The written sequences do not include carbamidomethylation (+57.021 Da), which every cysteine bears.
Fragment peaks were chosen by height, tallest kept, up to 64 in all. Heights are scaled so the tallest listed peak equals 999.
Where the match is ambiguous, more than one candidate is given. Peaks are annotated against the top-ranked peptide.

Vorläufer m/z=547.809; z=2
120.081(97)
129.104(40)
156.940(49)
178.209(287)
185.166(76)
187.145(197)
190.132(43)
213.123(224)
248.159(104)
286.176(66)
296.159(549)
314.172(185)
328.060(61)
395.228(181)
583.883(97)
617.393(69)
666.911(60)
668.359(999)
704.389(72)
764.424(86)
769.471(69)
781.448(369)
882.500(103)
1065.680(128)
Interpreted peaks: 248.159 [y2 +TK] | 395.228 [y3 +F] | 668.359 [y6 +SSV] | 781.448 [y7 +I] | 882.500 [y8 +T] | 213.123 [b2 +(+42.01)-GL] | 314.172 [b3 +T] | 129.104 [y1-H2O] | 764.424 [y7-NH3] | 296.159 [b3-H2O] | 286.176 [a3] | 120.081 [immonium F]
Proposed peptides:
  (+42.01)-GLTISSVFTK [confident, 99%]
Theoretical neutral mass: 1093.6019 Da
Explained intensity: 71%
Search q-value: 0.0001
Source protein: ADP-ribosylation factor (LOC118271968, A0A2H1VE15)
Neutral mass: 1093.603 Da

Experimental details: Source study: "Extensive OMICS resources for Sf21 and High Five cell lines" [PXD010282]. Species listed for the study: Spodoptera frugiperda and Trichoplusia ni. Sample details: strain: High Five; material: cells; extract: tryptic peptides, high pH reversed-phase prefractionated; method: MaxQuant Andromeda peak list, HCD FTMS. The peptides result from digestion with trypsin. Note that fragments of known charge are reported as if singly charged.